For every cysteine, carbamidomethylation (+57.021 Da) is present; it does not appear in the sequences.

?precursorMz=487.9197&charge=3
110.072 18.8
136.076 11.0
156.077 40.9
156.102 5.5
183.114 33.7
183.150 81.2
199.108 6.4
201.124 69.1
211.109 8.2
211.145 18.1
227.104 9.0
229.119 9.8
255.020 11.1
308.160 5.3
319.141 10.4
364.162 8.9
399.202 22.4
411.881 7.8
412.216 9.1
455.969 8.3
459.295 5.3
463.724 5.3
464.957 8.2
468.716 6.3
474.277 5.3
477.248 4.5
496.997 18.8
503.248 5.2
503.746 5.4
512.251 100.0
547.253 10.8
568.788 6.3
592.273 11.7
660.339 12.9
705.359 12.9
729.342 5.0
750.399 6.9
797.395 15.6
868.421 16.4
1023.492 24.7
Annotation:
y1 156.077
y2 319.141
y4 547.253
y5 660.339
y6 797.395
y6++ 399.202
y7++ 463.724
y8 1023.492
y8++ 512.251
y9++ 568.788
y10+++ 411.881
b2 229.119
y8-H2O++ 503.248
b2-H2O 211.109
b3-H2O 308.160
a2 201.124
internal PI-CO 183.150
internal PE-CO 199.108
internal PI 211.145
internal PE 227.104
internal PEH 364.162
internal IPEH 477.248
internal PEHID 592.273
internal PEHIDI 705.359
imm H 110.072
imm Y 136.076
y10+++ isotope 412.216
y8-H2O++ isotope 503.746
Assignment: EVPIPEHIDIYH
Confidence in the match: confident, 99%
Other contenders: n/a
Calculated mass: 1460.7300 Da
Precursor error: +5.0 ppm
Taxon: Homo sapiens
Stretches of unproven order: E1-V2, D9-I10

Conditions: The origin of the sample is Homo sapiens. Fragmentation | HCD.